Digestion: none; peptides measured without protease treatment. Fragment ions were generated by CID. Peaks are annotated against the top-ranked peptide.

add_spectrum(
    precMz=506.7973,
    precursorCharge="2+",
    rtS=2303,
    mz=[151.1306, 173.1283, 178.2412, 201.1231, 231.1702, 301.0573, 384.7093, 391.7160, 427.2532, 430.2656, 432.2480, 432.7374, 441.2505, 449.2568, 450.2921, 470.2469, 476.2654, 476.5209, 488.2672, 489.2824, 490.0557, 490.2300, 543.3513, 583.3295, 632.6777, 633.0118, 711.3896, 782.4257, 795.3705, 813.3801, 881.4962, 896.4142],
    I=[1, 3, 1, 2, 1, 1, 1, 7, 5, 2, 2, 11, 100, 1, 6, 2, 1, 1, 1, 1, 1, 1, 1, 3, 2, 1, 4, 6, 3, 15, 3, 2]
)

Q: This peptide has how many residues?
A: Residues: 9.

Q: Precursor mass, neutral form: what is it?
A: Applying (m/z − 1.00728) × 2 yields 1011.580 Da.

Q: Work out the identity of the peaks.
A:
  441.2505 b8++
  432.7374 b8-NH3++
  391.7160 b7++
  782.4257 b7
  711.3896 b6
  881.4962 b8
  583.3295 b5
  432.2480 b8-H2O++
  430.2656 y4
  470.2469 b4
  231.1702 y2
  543.3513 y5

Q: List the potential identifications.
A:
#1 NRAQIQAVI (0.99)

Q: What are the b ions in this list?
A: b4, b5, b6, b7 and b8.

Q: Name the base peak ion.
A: What appears at m/z 441.2505 is b8++, namely the first 8 residues (NRAQIQAV), charge 2+.

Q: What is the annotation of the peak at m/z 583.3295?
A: m/z 583.3295 is due to b5, that is, the first 5 residues (NRAQI), charge 1+.